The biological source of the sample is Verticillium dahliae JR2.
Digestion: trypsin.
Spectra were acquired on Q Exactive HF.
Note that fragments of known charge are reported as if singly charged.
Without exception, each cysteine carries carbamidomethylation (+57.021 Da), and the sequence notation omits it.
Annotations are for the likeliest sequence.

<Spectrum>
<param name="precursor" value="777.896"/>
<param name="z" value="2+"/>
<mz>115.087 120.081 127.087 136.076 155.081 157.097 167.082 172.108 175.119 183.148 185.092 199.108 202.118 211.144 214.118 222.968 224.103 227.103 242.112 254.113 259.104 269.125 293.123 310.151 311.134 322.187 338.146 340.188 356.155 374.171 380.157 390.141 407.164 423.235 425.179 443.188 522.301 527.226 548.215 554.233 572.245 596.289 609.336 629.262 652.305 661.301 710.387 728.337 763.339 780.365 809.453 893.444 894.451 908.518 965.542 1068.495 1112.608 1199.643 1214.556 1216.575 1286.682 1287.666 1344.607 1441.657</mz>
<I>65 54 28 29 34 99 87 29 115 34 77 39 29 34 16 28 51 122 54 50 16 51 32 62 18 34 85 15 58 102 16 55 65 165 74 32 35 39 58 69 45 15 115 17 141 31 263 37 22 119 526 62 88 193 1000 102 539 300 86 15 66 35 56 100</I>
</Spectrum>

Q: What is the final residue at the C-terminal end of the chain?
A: Arginine (R).

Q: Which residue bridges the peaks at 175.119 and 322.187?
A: They sit 147.068 apart, and that matches phenylalanine (F) (residue mass 147.068).

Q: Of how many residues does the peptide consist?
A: Length: 16 residues.

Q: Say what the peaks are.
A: {"965.542": "y9", "1112.608": "y10", "809.453": "y7", "1199.643": "y11", "710.387": "y6", "908.518": "y8", "423.235": "y3", "175.119": "y1", "609.336": "y5", "157.097": "GV internal", "167.082": "PS-H2O internal", "338.146": "b5-H2O", "185.092": "PS internal", "425.179": "b6-H2O", "1286.682": "y12", "356.155": "b5", "242.112": "GPS internal", "120.081": "F immonium", "224.103": "GPS-H2O internal", "269.125": "b4", "572.245": "b7-H2O", "728.337": "b9-H2O", "522.301": "y4", "322.187": "y2", "155.081": "GP internal", "443.188": "b6", "127.087": "GP-CO internal", "629.262": "b8-H2O"}

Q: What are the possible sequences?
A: {"GGGPSSFGVVTSVTFR": 0.99}

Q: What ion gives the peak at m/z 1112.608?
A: The annotation at m/z 1112.608 is y10, which stands for the last 10 residues (FGVVTSVTFR), charge 1+.

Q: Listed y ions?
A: y1, y2, y3, y4, y5, y6, y7, y8, y9, y10, y11 and y12.